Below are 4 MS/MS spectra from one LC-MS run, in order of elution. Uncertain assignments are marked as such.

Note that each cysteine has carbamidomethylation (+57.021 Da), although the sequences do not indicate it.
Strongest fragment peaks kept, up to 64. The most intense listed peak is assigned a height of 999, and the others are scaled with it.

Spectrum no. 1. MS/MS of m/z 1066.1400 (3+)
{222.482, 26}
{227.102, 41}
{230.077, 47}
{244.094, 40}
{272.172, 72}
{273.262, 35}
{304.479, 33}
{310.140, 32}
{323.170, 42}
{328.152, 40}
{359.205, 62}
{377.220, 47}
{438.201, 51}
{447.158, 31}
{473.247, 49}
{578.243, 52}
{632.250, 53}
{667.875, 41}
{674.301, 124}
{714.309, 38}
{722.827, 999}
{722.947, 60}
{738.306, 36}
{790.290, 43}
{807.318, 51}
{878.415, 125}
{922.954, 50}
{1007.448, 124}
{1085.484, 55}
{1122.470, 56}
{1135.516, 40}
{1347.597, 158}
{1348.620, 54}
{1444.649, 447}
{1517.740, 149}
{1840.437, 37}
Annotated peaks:
227.102 internal EP
230.077 b2
244.094 internal NE
272.172 y2
323.170 internal PPQ
359.205 y3
438.201 internal NEPP
473.247 y4
674.301 y12 2+
714.309 y13-NH3 2+
722.827 y13 2+
790.290 b7-NH3
807.318 b7
878.415 y8
1007.448 y9
1347.597 y12
1444.649 y13
Peptide matches:
1. DNSDFDLLTVSETANEPPQDEGNSFNSPR at M+1 | 90%
Protein match: Eukaryotic translation initiation factor 3 subunit D (EIF3D, O15371)

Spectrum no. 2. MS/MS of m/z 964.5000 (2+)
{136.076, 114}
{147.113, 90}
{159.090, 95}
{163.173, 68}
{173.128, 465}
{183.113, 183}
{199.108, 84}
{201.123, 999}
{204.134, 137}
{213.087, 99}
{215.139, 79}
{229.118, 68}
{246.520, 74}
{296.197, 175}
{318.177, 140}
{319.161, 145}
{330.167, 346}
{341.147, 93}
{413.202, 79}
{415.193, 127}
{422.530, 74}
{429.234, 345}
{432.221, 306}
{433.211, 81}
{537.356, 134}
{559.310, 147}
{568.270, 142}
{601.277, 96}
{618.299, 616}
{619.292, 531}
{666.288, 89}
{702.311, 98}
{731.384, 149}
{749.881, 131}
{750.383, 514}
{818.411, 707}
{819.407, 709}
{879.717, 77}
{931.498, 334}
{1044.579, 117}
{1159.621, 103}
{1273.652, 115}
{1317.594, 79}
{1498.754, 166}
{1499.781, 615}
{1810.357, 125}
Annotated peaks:
147.113 y1
159.090 imm. W
173.128 a2
183.113 b2-H2O
201.123 b2
204.134 y2
213.087 internal DP
215.139 internal TI
229.118 internal ID
296.197 b3-H2O
318.177 y3
330.167 internal TID
341.147 internal PEN
415.193 y4-NH3
429.234 b4
432.221 y4
568.270 internal PENNL
601.277 y5-NH3
618.299 y5
731.384 y6
749.881 y13 2+
750.383 y13 2+ iso1
818.411 y7
819.407 y7 iso1
931.498 y8
1044.579 y9
1498.754 y13
Peptide matches:
1. VTIDPENNLISIWNNGK at M+1 | 75%
2. VTIDPENN(deam)LISIWNNGK | 15%
The 1 Da shift has two readings: isotope or deamidation.
Protein match: DNA topoisomerase 2-alpha (TOP2A, P11388)

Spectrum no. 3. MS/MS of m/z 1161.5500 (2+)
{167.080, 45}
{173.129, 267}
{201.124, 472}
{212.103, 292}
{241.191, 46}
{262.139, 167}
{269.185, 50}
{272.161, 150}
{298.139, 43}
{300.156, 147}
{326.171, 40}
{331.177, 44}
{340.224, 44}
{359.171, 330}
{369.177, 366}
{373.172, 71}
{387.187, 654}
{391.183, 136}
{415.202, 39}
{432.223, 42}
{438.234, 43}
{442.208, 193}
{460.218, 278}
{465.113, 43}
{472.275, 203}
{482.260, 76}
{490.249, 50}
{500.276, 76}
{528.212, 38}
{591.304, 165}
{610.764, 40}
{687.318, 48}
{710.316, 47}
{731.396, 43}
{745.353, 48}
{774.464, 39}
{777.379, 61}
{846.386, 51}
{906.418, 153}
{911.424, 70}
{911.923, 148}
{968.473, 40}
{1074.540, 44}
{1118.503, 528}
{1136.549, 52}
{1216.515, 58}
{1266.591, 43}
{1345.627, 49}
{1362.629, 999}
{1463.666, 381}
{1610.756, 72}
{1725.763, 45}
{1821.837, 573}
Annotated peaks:
173.129 a2
201.124 b2
212.103 internal PN
262.139 y2
272.161 b3
300.156 internal LAD
326.171 internal DLP
359.171 internal PNF
369.177 b4-H2O
373.172 y3-H2O
387.187 b4
391.183 y3
460.218 internal PNFT
472.275 a5
482.260 b5-H2O
490.249 y4
500.276 b5
528.212 internal PDEW
591.304 y5
777.379 y6
906.418 y7
911.424 y15 2+
911.923 y15 2+ iso1
1118.503 y9
1362.629 y11
1463.666 y12
1610.756 y13
1821.837 y15
Peptide matches:
1. SLADLPNFTPFPDEWTVEDK at M+1 | 90%

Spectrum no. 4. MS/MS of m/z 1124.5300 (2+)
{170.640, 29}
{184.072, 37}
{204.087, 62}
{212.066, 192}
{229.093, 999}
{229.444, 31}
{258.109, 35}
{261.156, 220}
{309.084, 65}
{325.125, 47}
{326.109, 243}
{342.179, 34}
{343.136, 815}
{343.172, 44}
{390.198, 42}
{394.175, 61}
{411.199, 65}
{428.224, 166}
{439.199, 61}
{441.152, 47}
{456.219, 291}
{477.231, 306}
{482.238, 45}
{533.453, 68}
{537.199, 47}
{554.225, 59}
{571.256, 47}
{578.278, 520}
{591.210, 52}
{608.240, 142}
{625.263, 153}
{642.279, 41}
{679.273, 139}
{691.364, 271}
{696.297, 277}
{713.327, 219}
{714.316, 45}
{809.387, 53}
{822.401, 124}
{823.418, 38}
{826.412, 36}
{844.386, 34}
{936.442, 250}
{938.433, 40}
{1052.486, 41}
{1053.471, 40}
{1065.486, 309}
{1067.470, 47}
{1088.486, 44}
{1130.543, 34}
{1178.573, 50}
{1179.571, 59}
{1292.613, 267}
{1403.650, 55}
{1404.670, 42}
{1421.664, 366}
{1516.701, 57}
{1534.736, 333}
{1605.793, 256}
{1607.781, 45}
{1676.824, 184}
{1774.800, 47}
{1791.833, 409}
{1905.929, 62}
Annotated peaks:
212.066 b2-NH3
229.093 b2
258.109 internal DAA
261.156 y2
325.125 b3-H2O
326.109 b3-NH3
342.179 internal NNI
343.136 b3
390.198 y3
428.224 a4
439.199 b4-NH3
456.219 b4
477.231 y4
554.225 b5-NH3
571.256 b5
578.278 y5
625.263 b6-NH3
642.279 b6
691.364 y6
696.297 b7-NH3
713.327 b7
809.387 b8-NH3
822.401 y7
826.412 b8
936.442 y8
938.433 b9-NH3
1065.486 y9
1178.573 y10
1179.571 y10 iso1
1292.613 y11
1403.650 y12-H2O
1421.664 y12
1534.736 y13
1605.793 y14
1676.824 y15
1774.800 y16-NH3
1791.833 y16
Peptide matches:
1. NNNIDAAIENIENMLTSENK at M+1 | 90%
Protein match: Leucine-rich PPR motif-containing protein, mitochondrial (LRPPRC, P42704)

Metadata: Sample source (organism): Homo sapiens. Recorded for this sample: material: erythroid cells differentiated from umbilical cord blood; fraction: SCX fraction 4; method: label-free, Q Exactive. Protease: trypsin. Ions fragmented via HCD.